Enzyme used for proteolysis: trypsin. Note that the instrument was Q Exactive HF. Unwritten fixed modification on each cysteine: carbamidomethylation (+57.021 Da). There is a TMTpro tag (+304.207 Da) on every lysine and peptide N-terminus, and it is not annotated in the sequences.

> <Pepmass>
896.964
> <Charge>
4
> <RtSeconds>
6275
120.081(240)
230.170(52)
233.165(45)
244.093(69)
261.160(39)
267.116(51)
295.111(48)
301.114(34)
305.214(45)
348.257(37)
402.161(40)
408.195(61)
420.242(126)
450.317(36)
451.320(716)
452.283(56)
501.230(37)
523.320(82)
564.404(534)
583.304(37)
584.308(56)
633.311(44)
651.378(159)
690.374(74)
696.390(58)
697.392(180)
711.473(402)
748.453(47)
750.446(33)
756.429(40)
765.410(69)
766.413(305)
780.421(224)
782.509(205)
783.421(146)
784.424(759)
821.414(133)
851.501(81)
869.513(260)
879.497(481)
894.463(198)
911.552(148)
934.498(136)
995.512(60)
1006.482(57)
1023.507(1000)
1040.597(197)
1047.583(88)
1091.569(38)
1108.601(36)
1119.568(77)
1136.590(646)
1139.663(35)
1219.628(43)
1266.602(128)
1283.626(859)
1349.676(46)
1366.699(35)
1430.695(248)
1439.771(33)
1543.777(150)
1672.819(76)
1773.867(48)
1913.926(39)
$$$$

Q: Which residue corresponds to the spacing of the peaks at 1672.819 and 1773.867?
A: Gap of 101.048 observed, consistent with residue mass 101.048 for threonine (T).

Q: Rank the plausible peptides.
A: FAQENELM(ox)FLETSALTGENVEEAFLK
Reliability: 0.99

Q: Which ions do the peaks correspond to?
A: b6 1023.507; b8 1283.626; y1 451.320; b7 1136.590; y2 564.404; y3 711.473; b9 1430.695; imm(F) 120.081; b4 780.421; y4 782.509; b5 894.463; y6 1040.597; b3 651.378; b10 1543.777; y5 911.552; b8-NH3 1266.602; b2 523.320; b7-NH3 1119.568; b11 1672.819; int(EN) 244.093; int(LM(ox)F) 408.195; a6 995.512; b6-NH3 1006.482; b1 452.283; int(M(ox)F-CO) 267.116; int(M(ox)F) 295.111; b12 1773.867; int(FL-CO) 233.165; whole tag 305.214; b8-CH4SO 1219.628; int(TGEN) 402.161; int(FL) 261.160; b14-H2O 1913.926; a7 1108.601; b9-CH4SO 1366.699; y7 1139.663; int(GEN) 301.114; y10 1439.771